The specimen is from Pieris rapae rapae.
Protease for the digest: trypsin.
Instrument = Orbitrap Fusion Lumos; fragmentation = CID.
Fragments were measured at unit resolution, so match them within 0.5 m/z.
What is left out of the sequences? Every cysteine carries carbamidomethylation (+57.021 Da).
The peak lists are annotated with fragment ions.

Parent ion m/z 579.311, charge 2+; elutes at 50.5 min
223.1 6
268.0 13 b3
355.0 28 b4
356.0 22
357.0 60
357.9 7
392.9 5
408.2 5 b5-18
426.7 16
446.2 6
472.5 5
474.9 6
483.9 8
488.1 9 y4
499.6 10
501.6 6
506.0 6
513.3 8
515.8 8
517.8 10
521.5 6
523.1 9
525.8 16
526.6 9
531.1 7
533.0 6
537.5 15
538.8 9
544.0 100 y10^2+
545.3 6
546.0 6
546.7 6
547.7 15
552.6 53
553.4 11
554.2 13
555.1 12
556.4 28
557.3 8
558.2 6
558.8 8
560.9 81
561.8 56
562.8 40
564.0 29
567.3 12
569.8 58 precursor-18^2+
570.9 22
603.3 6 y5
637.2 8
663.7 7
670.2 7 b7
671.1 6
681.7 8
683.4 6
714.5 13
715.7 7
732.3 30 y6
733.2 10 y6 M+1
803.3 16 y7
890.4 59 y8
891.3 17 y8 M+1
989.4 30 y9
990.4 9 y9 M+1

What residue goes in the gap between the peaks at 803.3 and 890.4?
Gap 87.1: serine (S), residue mass 87.0.

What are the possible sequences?
#1 APVSAEDTLVR (0.99)